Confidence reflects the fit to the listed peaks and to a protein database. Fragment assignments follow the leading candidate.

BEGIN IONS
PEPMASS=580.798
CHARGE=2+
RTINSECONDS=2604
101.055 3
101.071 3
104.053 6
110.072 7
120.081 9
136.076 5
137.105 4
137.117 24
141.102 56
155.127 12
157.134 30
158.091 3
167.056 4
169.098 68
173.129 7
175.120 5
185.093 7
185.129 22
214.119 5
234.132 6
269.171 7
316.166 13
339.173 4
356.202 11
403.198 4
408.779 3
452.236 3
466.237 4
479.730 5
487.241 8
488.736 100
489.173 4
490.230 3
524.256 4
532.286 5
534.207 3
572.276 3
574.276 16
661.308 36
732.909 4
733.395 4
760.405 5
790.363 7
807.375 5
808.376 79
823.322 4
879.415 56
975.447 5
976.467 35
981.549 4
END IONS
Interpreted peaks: y1 (155.127); y2 (269.171); y3 (356.202); y4 (487.241); y5 (574.276); y6 (661.308); y7 (808.376); y8 (879.415); y9 (976.467); y9++ (488.736); y10++ (524.256); b2 (185.129); y1-H2O (137.117); y3-NH3 (339.173); y7-H2O (790.363); y9-H2O++ (479.730); a2 (157.134); int. AP-CO (141.102); int. AP (169.098); int. PAF (316.166); int. PAFS (403.198); int. PAFSS (490.230); imm M (104.053); imm F (120.081)
Candidate: IAPAFSSMSNK[+8.0142] (almost certain)
PTMs: a heavy SILAC label on K11 | Formula: C44[13C]6H81N11[15N]2O16S | Calculated monoisotopic mass: 1159.5787 Da | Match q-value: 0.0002 | From protein: Thioredoxin-like protein 1 (TXNL1, O43396) | Position in protein: 40-50 | Stretches of unproven order: none

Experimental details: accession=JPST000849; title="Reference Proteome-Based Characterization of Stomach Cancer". Biological source: Homo sapiens. Recorded for this sample: strain: SNU-1; material: cells; health: stomach cancer; fraction: fraction 7. Digestion protease: trypsin. Note that the data were acquired on Q Exactive with HCD fragmentation.